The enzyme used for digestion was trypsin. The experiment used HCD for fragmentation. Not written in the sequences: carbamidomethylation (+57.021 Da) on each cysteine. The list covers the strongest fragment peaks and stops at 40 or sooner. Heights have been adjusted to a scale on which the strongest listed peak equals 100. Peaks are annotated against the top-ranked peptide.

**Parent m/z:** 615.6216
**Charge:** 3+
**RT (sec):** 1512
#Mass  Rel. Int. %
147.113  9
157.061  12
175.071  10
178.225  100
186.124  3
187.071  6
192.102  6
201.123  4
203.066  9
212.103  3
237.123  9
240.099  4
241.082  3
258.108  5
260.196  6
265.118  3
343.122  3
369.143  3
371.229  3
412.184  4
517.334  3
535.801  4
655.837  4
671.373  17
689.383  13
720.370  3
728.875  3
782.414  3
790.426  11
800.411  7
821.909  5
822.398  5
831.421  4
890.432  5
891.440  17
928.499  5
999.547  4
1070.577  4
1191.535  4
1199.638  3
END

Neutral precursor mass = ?
1843.843 Da, the result of (m/z minus 1.00728) times 3.

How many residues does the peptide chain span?
Number of residues: 17.

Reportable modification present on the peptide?
No, there is none to report.

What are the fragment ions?
  671.373 y6
  175.071 a2
  147.113 y1
  203.066 b2
  800.411 y7
  260.196 y2
  928.499 y8
  821.909 y15++
  999.547 y9
  655.837 y12-NH3++
  1070.577 y10
  412.184 int EPNA
  535.801 y10++
  371.229 y3-H2O
  782.414 y7-H2O
  1199.638 y11
  728.875 y13++

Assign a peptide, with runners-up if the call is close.
SDGEEQEAAKEPNAELK
Confidence in the match: 99%

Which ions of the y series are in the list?
y1, y2, y6, y7, y8, y9, y10, y11, y13 and y15.

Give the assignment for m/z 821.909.
The signal at m/z 821.909 is annotated y15++: the last 15 residues (GEEQEAAKEPNAELK), charge 2+.

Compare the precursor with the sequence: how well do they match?
Error in ppm: -0.3 (calculated m/z 615.6218).

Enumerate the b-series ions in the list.
b2.